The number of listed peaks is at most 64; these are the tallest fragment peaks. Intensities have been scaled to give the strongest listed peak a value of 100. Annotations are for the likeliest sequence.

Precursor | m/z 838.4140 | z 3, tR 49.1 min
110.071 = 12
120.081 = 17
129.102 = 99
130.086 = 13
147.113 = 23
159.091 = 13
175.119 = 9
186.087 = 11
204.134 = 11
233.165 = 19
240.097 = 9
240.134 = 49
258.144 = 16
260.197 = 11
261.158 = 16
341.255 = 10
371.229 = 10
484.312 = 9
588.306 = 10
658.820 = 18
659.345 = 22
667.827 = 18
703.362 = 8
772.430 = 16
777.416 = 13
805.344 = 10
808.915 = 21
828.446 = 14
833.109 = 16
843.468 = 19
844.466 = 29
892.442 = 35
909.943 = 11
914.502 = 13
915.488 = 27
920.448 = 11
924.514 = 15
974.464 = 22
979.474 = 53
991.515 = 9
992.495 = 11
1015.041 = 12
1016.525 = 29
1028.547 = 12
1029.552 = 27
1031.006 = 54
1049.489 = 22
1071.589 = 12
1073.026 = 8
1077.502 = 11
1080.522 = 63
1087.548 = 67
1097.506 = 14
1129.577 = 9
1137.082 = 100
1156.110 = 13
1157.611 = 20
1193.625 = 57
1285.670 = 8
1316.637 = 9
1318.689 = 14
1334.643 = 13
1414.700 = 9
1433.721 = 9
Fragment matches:
- y1, 147.113
- y2, 260.197
- y6, 777.416
- y7, 892.442
- y8, 979.474
- y9, 1080.522
- b2, 258.144
- b8, 991.515
- b11, 1334.643
- b11^2, 667.827
- b12, 1433.721
- y1-H2O, 129.102
- y1-NH3, 130.086
- y4-NH3, 484.312
- y7-CH4SO, 828.446
- y9-CH4SO, 1016.525
- b2-H2O, 240.134
- b11-H2O, 1316.637
- b11-H2O^2, 658.820
- internal KLE, 371.229
- imm. F, 120.081
Peptide call: EKSEFKLELDDVTSN(deam)M(ox)EQIIK, strong
Mods: deamidation on N15 and oxidation on M16
Calculated monoisotopic mass: 2512.2255 Da
Mass error: -2.1 ppm
Observed mass: 2512.220 Da
Order taken from the database: E1-K2, S3-E8, L9-D11, M16-I19

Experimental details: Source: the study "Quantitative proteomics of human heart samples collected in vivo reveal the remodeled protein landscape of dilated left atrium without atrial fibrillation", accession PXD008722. Species: Homo sapiens. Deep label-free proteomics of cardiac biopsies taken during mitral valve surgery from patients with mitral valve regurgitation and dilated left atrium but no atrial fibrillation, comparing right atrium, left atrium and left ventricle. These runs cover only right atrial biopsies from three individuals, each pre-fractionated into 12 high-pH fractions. Experimental condition: material: right atrium biopsy; clinical group: mitral valve regurgitation; fraction: 12. The protein sample was treated with trypsin for digestion. Precursors were fragmented using HCD; instrument: Q Exactive.